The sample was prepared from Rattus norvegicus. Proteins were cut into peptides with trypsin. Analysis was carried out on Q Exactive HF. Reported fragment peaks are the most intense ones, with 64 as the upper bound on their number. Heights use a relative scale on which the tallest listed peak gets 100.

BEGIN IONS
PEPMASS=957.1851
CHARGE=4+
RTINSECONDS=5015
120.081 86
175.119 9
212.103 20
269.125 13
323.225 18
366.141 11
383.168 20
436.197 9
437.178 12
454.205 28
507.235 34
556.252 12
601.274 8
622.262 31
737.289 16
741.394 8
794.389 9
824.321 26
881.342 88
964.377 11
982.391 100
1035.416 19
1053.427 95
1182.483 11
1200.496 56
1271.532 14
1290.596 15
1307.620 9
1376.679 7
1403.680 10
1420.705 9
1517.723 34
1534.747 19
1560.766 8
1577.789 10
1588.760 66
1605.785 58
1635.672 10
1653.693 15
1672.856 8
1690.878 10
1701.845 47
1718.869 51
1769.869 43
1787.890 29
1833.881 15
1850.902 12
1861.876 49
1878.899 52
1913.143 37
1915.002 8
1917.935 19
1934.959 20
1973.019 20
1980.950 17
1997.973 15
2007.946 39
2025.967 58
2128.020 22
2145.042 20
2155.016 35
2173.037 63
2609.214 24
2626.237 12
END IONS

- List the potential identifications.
  (+304.21)-QTFTGHESDINAIC(+57.02)FFPNGNAFATGSDDATC(+57.02)R
Est. probability: 99%
Could also be: none found

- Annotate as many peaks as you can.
  m/z 120.081: immonium F
m/z 175.119: y1
m/z 212.103: int PN
m/z 269.125: int PNG
m/z 383.168: int PNGN
m/z 436.197: y3
m/z 454.205: int PNGNA
m/z 507.235: y4
m/z 601.274: int PNGNAF
m/z 622.262: y5
m/z 737.289: y6
m/z 794.389: b12-H2O++
m/z 824.321: y7
m/z 881.342: y8
m/z 964.377: y9-H2O
m/z 982.391: y9
m/z 1035.416: y10-H2O
m/z 1053.427: y10
m/z 1182.483: y11-H2O
m/z 1200.496: y11
m/z 1271.532: y12
m/z 1290.596: b9-NH3
m/z 1307.620: b9
m/z 1403.680: b10-NH3
m/z 1420.705: b10
m/z 1517.723: b11-NH3
m/z 1534.747: b11
m/z 1577.789: a12
m/z 1588.760: b12-NH3
m/z 1605.785: b12
m/z 1635.672: y16-H2O
m/z 1653.693: y16
m/z 1690.878: a13
m/z 1701.845: b13-NH3
m/z 1718.869: b13
m/z 1850.902: a14
m/z 1861.876: b14-NH3
m/z 1878.899: b14
m/z 1997.973: a15
m/z 2007.946: b15-H2O
m/z 2025.967: b15
m/z 2145.042: a16
m/z 2155.016: b16-H2O
m/z 2173.037: b16
m/z 2609.214: b21-NH3
m/z 2626.237: b21